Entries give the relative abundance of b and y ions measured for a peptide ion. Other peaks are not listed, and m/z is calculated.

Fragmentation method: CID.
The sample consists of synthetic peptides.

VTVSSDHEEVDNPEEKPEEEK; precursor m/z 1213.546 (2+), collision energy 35
387.224	40	b4
405.198	30	y3
534.241	20	y4
589.283	30	b6
614.788	30	y10(2+)
631.293	719	y5
726.342	120	b7
759.388	340	y6
855.384	210	b8
888.431	230	y7
919.408	609	y15(2+)
946.929	10	b17(2+)
976.921	50	y16(2+)
984.427	330	b9
1011.450	70	b18(2+)
1017.474	60	y8
1020.437	40	y17(2+)
1063.953	220	y18(2+)
1075.972	160	b19(2+)
1083.495	390	b10
1113.488	80	y19(2+)
1114.526	699	y9
1140.493	300	b20(2+)
1164.011	30	y20(2+)
1198.522	999	b11
1228.569	819	y10
1312.565	659	b12
1343.596	290	y11
1409.618	50	b13
1442.665	220	y12
1538.661	270	b14
1571.707	190	y13
1667.703	470	b15
1700.750	120	y14
1795.798	569	b16
1837.809	140	y15
1952.836	30	y16

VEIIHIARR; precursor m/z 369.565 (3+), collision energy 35
175.119	20	y1
201.632	110	y3(2+)
229.118	110	b2
258.174	20	y4(2+)
326.704	50	y5(2+)
331.220	20	y2
342.202	30	b3
353.218	20	b6(2+)
383.246	90	y6(2+)
439.788	999	y7(2+)
455.286	10	b4
466.787	50	b8(2+)
504.309	380	y8(2+)
515.341	20	y4

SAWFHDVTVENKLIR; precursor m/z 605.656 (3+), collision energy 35
288.203	48	y2
322.216	84	y5(2+)
345.156	132	b3
386.737	24	y6(2+)
401.287	169	y3
436.272	60	y7(2+)
472.717	24	b8(2+)
486.795	48	y8(2+)
492.224	84	b4
522.251	96	b9(2+)
529.382	48	y4
536.330	84	y9(2+)
586.772	48	b10(2+)
593.843	265	y10(2+)
629.283	36	b5
643.425	120	y5
662.373	517	y11(2+)
735.907	999	y12(2+)
744.310	48	b6
764.383	36	b13(2+)
772.468	132	y6
820.925	24	b14(2+)
828.946	758	y13(2+)
843.378	48	b7
864.465	12	y14(2+)
871.536	36	y7
944.426	48	b8
972.584	48	y8
1043.495	36	b9
1071.652	36	y9
1172.537	60	b10
1186.679	36	y10

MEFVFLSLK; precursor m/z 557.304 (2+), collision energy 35
260.197	10	y2
261.090	310	b2
347.229	90	y3
408.159	140	b3
460.313	60	y4
507.227	90	b4
607.381	290	y5
654.296	30	b5
706.450	230	y6
767.380	60	b6
853.518	999	y7
854.412	370	b7
982.561	140	y8

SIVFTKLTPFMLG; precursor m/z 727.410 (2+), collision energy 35
300.192	20	b3
320.164	20	y3
395.247	20	b7(2+)
447.260	20	b4
467.232	20	y4
548.308	30	b5
564.285	899	y5
567.832	30	b10(2+)
577.818	30	y10(2+)
627.352	90	y11(2+)
633.352	330	b11(2+)
665.333	200	y6
676.403	100	b6
683.894	50	y12(2+)
689.894	679	b12(2+)
778.417	30	y7
789.487	170	b7
890.535	999	b8
906.512	50	y8
987.587	10	b9
1007.559	40	y9
1134.656	40	b10
1154.628	70	y10
1253.696	40	y11
1265.696	100	b11

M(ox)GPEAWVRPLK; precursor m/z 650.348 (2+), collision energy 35
205.064	20	b2
260.197	30	y2
302.117	40	b3
357.250	370	y3
399.753	10	y6(2+)
431.159	140	b4
435.271	40	y7(2+)
472.226	110	b8(2+)
499.793	20	y8(2+)
502.197	200	b5
513.351	829	y4
520.753	50	b9(2+)
548.319	999	y9(2+)
577.295	290	b10(2+)
612.419	579	y5
688.276	140	b6
787.344	240	b7
798.498	969	y6
869.536	549	y7
943.445	509	b8
998.578	60	y8
1040.498	20	b9
1095.631	110	y9
1152.652	70	y10
1153.582	250	b10

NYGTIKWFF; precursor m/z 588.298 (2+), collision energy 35
278.114	400	b2
313.155	200	y2
436.183	333	b4
499.234	133	y3
505.758	599	b8(2+)
531.276	266	y8(2+)
549.267	133	b5
627.329	266	y4
677.362	133	b6
740.413	400	y5
841.461	133	y6
863.441	333	b7
898.482	999	y7
1010.509	866	b8

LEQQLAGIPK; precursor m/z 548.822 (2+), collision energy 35
243.134	130	b2
244.166	689	y2
357.250	100	y3
371.193	70	b3
414.271	280	y4
427.758	400	y8(2+)
485.308	280	y5
492.280	60	y9(2+)
499.251	50	b4
598.392	140	y6
612.335	130	b5
683.372	150	b6
726.451	190	y7
740.394	100	b7
853.478	999	b8
854.509	709	y8
950.531	20	b9
983.552	20	y9

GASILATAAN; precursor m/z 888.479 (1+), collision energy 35
376.183	45	y4
442.266	68	b5
447.220	68	y5
513.303	159	b6
560.304	45	y6
614.351	250	b7
673.388	23	y7
685.388	613	b8
756.425	999	b9
760.420	68	y8
831.457	182	y9

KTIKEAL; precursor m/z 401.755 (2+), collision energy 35
132.102	70	y1
203.139	70	y2
230.150	30	b2
300.689	10	b5(2+)
332.182	10	y3
336.208	190	b6(2+)
337.708	10	y6(2+)
343.234	250	b3
460.277	140	y4
471.329	70	b4
573.361	380	y5
600.372	40	b5
671.409	110	b6
674.408	999	y6

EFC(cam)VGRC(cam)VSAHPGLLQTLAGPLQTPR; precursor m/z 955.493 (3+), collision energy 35
356.211	22	y6(2+)
373.219	44	y3
501.278	44	y4
593.239	44	b5
652.287	155	b11(2+)
700.814	44	b12(2+)
711.415	333	y6
729.324	200	b13(2+)
768.436	999	y7
781.457	621	y15(2+)
785.866	444	b14(2+)
839.473	621	y8
842.408	511	b15(2+)
849.986	111	y16(2+)
885.505	89	y17(2+)
906.438	511	b16(2+)
909.371	178	b7
929.021	333	y18(2+)
978.555	44	y19(2+)
1008.439	67	b8
1013.503	422	b18(2+)
1049.022	932	b19(2+)
1053.605	377	y10
1058.570	67	y20(2+)
1077.533	533	b20(2+)
1095.471	67	b9
1126.059	22	b21(2+)
1136.621	22	y21(2+)
1165.131	22	y22(2+)
1166.508	244	b10
1181.664	355	y11
1182.601	289	b22(2+)
1214.666	22	y23(2+)
1246.630	244	b23(2+)
1294.748	178	y12
1297.154	111	b24(2+)
1303.567	888	b11
1345.681	44	b25(2+)
1407.832	44	y13
1464.853	67	y14
1561.906	178	y15
1683.809	44	b15

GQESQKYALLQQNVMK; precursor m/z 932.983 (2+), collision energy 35
278.153	46	y2
315.130	46	b3
377.222	70	y3
402.162	70	b4
446.712	70	b8(2+)
487.279	46	y8(2+)
491.265	186	y4
503.254	23	b9(2+)
522.797	46	y9(2+)
530.221	139	b5
604.329	163	y10(2+)
619.323	232	y5
623.825	46	b11(2+)
658.315	163	b6
668.376	116	y11(2+)
687.854	116	b12(2+)
732.406	70	y12(2+)
744.876	93	b13(2+)
747.382	465	y6
775.922	139	y13(2+)
794.410	256	b14(2+)
821.379	372	b7
840.443	349	y14(2+)
860.466	651	y7
892.416	697	b8
904.472	116	y15(2+)
973.550	488	y8
1005.500	418	b9
1044.587	790	y9
1118.584	418	b10
1207.650	999	y10
1246.643	186	b11
1335.745	232	y11
1374.701	163	b12
1463.804	70	y12
1488.744	46	b13
1550.836	70	y13
1587.812	116	b14
1718.853	70	b15

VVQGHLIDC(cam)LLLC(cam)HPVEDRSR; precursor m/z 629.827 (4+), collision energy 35
199.144	40	b2
209.630	20	y3(2+)
262.151	20	y2
267.143	130	y4(2+)
286.819	10	y7(3+)
327.203	20	b3
332.505	10	y8(3+)
374.229	10	b7(2+)
385.849	20	y9(3+)
418.252	70	y3
423.544	100	y10(3+)
429.725	130	y7(2+)
431.743	30	b8(2+)
461.238	130	y11(3+)
498.254	290	y8(2+)
498.933	50	y12(3+)
511.758	120	b9(2+)
521.283	40	b5
533.279	30	y4
552.277	160	y13(3+)
553.622	20	b14(3+)
568.300	160	b10(2+)
578.270	669	y9(2+)
585.973	20	b15(3+)
590.619	90	y14(3+)
618.995	20	b16(3+)
634.812	100	y10(2+)
662.322	10	y5
666.008	50	y16(3+)
681.384	60	b12(2+)
691.354	999	y11(2+)
700.352	20	b18(3+)
711.695	629	y17(3+)
730.702	380	y18(3+)
747.451	170	b7
752.386	20	b19(3+)
761.390	300	y6
773.388	290	y19(3+)
781.396	40	b20(3+)
806.411	320	y20(3+)
827.911	70	y13(2+)
829.929	40	b14(2+)
858.443	40	y7
862.478	90	b8
885.425	220	y14(2+)
941.967	130	y15(2+)
992.511	180	b17(2+)
998.509	80	y16(2+)
1022.509	100	b9
1050.024	20	b18(2+)
1067.038	10	y17(2+)
1095.549	10	y18(2+)
1135.593	90	b10
1248.677	50	b11